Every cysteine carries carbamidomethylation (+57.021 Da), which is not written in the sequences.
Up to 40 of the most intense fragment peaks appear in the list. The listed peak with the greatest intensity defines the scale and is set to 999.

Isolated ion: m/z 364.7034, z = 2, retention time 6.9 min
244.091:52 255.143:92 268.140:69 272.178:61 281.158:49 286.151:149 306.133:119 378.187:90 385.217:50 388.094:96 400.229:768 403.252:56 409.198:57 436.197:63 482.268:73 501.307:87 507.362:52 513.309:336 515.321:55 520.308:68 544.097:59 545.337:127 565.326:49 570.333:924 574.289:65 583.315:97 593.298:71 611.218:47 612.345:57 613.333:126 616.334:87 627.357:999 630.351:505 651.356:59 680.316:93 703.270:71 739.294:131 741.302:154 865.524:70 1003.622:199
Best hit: TGGLGAPR
Estimated probability: 99%
Mods: none | Calculated monoisotopic mass: 727.3977 Da | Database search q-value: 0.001 | Precursor neutral mass: 727.392 Da | Order not fixed by the main ion series: G5-R8
Fragment annotation: 400.23 -> y_4, 513.31 -> y_5, 570.33 -> y_6, 627.36 -> y_7, 255.14 -> y_2-17

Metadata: Digestion enzyme: trypsin. The mass spectrometer was timsTOF Pro.